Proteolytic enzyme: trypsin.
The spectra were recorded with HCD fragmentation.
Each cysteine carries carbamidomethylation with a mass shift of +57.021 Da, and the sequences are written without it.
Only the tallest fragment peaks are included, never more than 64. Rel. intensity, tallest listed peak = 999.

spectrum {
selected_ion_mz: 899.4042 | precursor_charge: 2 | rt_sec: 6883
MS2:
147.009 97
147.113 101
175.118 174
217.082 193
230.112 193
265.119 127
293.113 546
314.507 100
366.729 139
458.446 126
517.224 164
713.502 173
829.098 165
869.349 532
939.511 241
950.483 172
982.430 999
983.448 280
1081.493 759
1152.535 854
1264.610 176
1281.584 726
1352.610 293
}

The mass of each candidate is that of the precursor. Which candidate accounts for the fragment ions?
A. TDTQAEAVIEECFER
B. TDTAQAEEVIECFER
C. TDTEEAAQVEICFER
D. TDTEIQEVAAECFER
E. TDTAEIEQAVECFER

The answer is A. Looking at matched b and y ions, we get 9 for A, 5 for B, 2 for C, 2 for D and 2 for E.

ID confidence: 0.99
Matched peaks:
y7	982.430
y9	1152.535
y8	1081.493
y10	1281.584
y6	869.349
y11	1352.610
b2	217.082
int(TQ)	230.112
y1	175.118
b5	517.224